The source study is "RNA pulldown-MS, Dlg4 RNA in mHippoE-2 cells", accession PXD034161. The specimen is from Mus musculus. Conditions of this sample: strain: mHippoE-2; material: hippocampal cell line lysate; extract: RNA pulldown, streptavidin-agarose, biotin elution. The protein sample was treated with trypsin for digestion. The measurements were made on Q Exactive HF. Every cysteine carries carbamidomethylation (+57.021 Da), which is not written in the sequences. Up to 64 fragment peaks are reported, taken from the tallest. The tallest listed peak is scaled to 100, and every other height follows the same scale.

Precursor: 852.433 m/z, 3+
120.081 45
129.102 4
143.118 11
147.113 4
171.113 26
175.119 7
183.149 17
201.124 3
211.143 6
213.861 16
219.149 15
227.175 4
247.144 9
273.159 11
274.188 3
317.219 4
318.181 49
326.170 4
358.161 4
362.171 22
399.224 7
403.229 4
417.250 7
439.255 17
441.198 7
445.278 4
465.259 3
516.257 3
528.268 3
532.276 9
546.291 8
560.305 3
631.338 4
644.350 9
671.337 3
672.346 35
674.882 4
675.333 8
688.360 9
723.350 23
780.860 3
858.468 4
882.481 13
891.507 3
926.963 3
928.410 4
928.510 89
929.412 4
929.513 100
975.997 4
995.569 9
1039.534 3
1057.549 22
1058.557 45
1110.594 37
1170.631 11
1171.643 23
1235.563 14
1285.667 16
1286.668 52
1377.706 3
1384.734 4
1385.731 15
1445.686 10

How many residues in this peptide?
It has 23 residues.

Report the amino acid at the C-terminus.
K, that is, lysine.

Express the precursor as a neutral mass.
2554.277 Da, obtained as 3 × (m/z − 1.00728).

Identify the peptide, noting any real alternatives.
1. RFPDGVPLLDPIDDM[Oxidation]GIQDQGLK (99%)

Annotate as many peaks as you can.
* 147.113 = y1+
* 317.219 = y3+
* 445.278 = y4+
* 560.305 = y5+
* 688.360 = y6+
* 858.468 = y8+
* 1235.563 = y11+
* 1445.686 = y13+
* 723.350 = y13++
* 780.860 = y14++
* 516.257 = b4+
* 672.346 = b6+
* 882.481 = b8+
* 995.569 = b9+
* 1110.594 = b10+
* 129.102 = y1-H2O+
* 671.337 = y6-NH3+
* 644.350 = a6+
* 326.170 = internal LDP
* 439.255 = internal PLLD
* 441.198 = internal DPID
* 120.081 = imm(F)
Another precursor seems to contribute: AVFVDLEPTVIDEVR (2+, m/z 851.46): b2+ 171.113, y1+ 175.119, y2+ 274.188, b3+ 318.181, y3+ 403.229, b4+ 417.250, b5+ 532.276, y5+ 631.338, y8+ 928.510, y9+ 1057.549, y10+ 1170.631, y11+ 1285.667, y12+ 1384.734